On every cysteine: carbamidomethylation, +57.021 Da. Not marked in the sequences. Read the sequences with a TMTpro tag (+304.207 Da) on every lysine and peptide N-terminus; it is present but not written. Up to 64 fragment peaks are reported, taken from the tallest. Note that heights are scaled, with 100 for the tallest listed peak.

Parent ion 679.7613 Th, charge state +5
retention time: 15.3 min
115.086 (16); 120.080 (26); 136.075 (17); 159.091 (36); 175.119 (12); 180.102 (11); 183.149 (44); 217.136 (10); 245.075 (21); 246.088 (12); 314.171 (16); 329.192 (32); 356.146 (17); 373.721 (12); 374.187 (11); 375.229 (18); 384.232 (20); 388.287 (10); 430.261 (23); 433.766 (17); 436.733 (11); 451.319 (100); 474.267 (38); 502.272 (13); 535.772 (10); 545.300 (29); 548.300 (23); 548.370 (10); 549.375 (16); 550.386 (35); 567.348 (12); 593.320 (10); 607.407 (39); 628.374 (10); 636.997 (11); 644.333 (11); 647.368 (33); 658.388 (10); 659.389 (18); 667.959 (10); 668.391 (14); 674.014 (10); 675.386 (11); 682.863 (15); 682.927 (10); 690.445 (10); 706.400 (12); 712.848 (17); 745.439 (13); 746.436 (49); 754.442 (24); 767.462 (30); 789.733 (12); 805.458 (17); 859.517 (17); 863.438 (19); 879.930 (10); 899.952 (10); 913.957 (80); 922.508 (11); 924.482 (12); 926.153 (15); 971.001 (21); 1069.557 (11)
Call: AGDVVLVIPFQNPEEQDEGWLM(ox)GVK
Probability correct: 90%
Elemental formula: C141[13C]14H242N32[15N]4O46S | Precursor mass error: -2.2 ppm | Bond coverage: 8 of 24 | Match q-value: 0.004 | Species: Homo sapiens | Residues the ladder does not order: A1-D3, V7-L21
Fragment matches:
451.319,y1
550.386,y2
607.407,y3
754.442,y4
548.300,b3
647.368,b4
746.436,b5
859.517,b6
690.445,y4-64
314.171,internal DVV
356.146,internal PEE
120.080,immonium F
159.091,immonium W

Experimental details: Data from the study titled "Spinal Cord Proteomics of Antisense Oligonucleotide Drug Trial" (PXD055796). Species: Homo sapiens. Conditions of this sample: run type: fraction series; material: spinal cord tissue; extract: high-pH reversed-phase peptide fraction; fraction: 87. The enzyme used for digestion was trypsin. Mass spectrometer Orbitrap Astral, fragmentation HCD.